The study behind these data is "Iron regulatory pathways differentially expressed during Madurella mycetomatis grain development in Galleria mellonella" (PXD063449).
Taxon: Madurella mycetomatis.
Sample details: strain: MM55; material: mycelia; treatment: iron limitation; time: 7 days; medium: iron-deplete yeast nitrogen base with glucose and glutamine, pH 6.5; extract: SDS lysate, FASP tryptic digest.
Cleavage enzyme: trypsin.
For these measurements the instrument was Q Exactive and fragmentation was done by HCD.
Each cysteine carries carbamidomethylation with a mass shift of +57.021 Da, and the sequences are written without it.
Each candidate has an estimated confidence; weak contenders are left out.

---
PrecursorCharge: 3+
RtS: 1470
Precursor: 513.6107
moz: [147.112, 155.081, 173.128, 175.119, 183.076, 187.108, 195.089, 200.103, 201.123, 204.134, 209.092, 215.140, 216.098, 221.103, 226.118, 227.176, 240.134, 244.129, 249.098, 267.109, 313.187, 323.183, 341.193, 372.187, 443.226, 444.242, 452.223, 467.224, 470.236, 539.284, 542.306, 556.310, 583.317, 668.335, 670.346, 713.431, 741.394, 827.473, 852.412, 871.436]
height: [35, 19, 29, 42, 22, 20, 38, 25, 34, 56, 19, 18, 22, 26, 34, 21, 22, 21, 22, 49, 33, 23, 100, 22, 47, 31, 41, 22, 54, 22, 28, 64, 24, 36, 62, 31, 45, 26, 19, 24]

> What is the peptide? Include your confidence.
1. DKQALIEASIEHGK | 0.99

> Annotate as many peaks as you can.
y1	147.112
int SI-CO	173.128
y2-NH3	187.108
int HG	195.089
int QA	200.103
int SI	201.123
y2	204.134
b2-H2O	226.118
int LI	227.176
b2	244.129
int EH-H2O	249.098
int EH	267.109
int QAL	313.187
y3-H2O	323.183
y3	341.193
b3	372.187
b4	443.226
y4-H2O	452.223
int SIEH	467.224
y4	470.236
b5-NH3	539.284
b5	556.310
y5	583.317
y6	670.346
y7	741.394
y8-H2O	852.412

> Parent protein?
pyridoxal 5'-phosphate synthase (glutamine hydrolyzing) (MMYC01_203934, A0A175WCW2), residues 279 to 292.

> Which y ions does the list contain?
y1, y2, y3, y4, y5, y6 and y7.

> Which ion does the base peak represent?
The annotation at m/z 341.193 is y3, which stands for the last 3 residues (HGK), charge 1+.